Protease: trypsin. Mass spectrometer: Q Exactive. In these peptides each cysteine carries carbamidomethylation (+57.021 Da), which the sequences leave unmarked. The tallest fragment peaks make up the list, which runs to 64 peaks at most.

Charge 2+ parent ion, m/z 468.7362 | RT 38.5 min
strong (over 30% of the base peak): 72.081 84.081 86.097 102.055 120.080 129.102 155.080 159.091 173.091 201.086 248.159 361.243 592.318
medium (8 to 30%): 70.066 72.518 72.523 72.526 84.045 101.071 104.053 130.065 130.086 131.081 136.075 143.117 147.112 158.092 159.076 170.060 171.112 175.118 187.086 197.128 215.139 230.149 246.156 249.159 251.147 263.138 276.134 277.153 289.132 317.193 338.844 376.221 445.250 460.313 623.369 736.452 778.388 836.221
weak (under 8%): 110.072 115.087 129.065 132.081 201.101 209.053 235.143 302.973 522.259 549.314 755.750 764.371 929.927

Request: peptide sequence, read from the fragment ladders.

Precursor record: m/z 468.7362 | charge 2+ | neutral mass 935.458 Da.

In the y series, reading runs from the C-terminus and begins at water plus a proton (19.018):
y1 175.118: +156.100 = R
y2 246.156: +71.038 = A
y3 317.193: +71.037 = A
y4 445.250: +128.057 = Q
y5 592.318: +147.068 = F
y6 778.388: +186.070 = W
Remainder from the last y ion to MH+: 158.08 = a gap that may be A + S, or G + T (this step gives no order)

Result: [gap 158.08]WFQAAR, incomplete where a mass is shown.

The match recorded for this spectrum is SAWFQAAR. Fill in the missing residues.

158.08 Da is SA, whose residues add up to 158.069.
Calculated mass 935.461 Da; observed 935.458 Da.

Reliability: almost certain, 99%
Identified fragments:
84.05	immonium Q-NH3
101.07	immonium Q
120.08	immonium F
131.08	a_2
158.09	y_1-NH3
159.08	b_2
159.09	immonium W
175.12	y_1
246.16	y_2
317.19	y_3
445.25	y_4
592.32	y_5
778.39	y_6